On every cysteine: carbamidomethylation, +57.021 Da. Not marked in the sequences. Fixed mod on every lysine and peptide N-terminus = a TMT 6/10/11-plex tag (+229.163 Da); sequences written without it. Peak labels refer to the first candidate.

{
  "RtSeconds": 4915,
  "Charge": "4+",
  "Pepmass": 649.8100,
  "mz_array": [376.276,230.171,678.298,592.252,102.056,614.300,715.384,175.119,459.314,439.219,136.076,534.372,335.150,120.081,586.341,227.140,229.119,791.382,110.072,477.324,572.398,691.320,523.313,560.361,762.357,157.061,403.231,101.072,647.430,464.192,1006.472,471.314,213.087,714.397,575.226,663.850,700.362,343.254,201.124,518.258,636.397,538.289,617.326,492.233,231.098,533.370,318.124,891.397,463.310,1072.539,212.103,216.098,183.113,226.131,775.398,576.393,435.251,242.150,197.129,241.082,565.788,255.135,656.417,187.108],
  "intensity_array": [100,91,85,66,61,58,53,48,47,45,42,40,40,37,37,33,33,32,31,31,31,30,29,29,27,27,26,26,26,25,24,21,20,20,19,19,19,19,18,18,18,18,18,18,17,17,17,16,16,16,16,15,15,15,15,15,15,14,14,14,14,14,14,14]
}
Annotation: 101.07 -> immonium Q; 102.06 -> immonium E; 175.12 -> y1; 230.17 -> tag ion; 318.12 -> y2-NH3; 335.15 -> y2; 464.19 -> y3; 492.23 -> b2; 575.23 -> y4-NH3; 592.25 -> y4; 614.30 -> b4-CH4SO; 678.30 -> b4; 691.32 -> y5; 762.36 -> y6; 791.38 -> b5; 891.40 -> y7; 1006.47 -> b7
Plausible peptides:
1. M(ox)DADLSQLQTEVEEAVQECR (prob. 99%)
PTMs: oxidation on M1
Molecular formula: C102[13C]4H175N28[15N]O42S2
Calculated mass: 2595.1995 Da
Precursor error: +4.4 ppm
Matched intensity: 37%
Bonds covered: 11 of 19
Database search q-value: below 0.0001
Protein: Myosin-7 (Myh7, Q91Z83)
Protein positions: 1730-1749
Taxon: Mus musculus

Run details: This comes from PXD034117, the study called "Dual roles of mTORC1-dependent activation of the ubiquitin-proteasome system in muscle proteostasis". Sample source (organism): Mus musculus. Sample conditions: material: skeletal muscle. Protease used: trypsin. Spectrometer: Q Exactive HF.